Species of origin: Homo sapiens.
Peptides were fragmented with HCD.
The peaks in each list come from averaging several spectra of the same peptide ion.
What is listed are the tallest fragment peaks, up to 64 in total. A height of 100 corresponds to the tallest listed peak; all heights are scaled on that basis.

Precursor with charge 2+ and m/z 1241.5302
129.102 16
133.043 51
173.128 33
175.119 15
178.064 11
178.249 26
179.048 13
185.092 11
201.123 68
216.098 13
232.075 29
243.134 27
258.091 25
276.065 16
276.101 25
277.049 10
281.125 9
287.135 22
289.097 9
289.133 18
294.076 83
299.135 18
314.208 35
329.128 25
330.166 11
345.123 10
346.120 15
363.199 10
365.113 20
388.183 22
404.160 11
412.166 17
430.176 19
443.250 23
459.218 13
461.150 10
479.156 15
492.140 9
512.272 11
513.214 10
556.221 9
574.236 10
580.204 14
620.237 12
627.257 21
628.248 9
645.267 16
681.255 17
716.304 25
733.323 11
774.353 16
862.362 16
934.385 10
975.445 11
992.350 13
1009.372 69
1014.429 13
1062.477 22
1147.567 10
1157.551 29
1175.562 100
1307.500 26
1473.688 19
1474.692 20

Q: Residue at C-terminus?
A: D (aspartate).

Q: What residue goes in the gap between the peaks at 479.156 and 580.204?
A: The spacing comes out at 101.048. That corresponds to threonine (T), residue mass 101.048.

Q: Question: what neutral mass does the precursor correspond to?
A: 2481.046 Da, found by subtracting 1.00728 from the m/z and multiplying the difference by 2.

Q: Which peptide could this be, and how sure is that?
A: {"SLLESEDC(cam)KLPSNPC(cam)ATTNAC(cam)D": "99%"}

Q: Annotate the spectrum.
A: y2 +C(cam)D 294.076, y3 +A 365.113, y4 +N 479.156, y5 +T 580.204, y6 +T 681.255, y9 +PC(cam)A 1009.372, y12 +PSN 1307.500, b2 +SL 201.123, b3 +L 314.208, b4 +E 443.250, b7 +SED 774.353, b8 +C(cam) 934.385, b9 +K 1062.477, b10 +L 1175.562, b13 +PSN 1473.688, y2-18 276.065, y4-18 461.150, y9-17 992.350, b5-18 512.272, b10-18 1157.551, a2 173.128, a10 1147.567, internal PS 185.092, internal TN 216.098, internal C(cam)A 232.075, internal LE 243.134, internal PC(cam) 258.091, internal PSN-18 281.125, internal TNA 287.135, internal C(cam)K 289.133, internal PSN 299.135, internal PC(cam)A 329.128, internal LES 330.166, internal ESE 346.120, internal ATTN 388.183, internal DC(cam)K 404.160, internal PC(cam)AT 430.176, internal SEDC(cam) 492.140, internal PSNPC(cam) 556.221, internal PSNPC(cam)A 627.257, internal PC(cam)ATTN 645.267, immonium C(cam) 133.043, b13 isotope 1474.692

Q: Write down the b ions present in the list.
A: b2, b3, b4, b7, b8, b9, b10 and b13.

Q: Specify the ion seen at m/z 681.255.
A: What appears at m/z 681.255 is y6, namely the last 6 residues (TTNACD), charge 1+.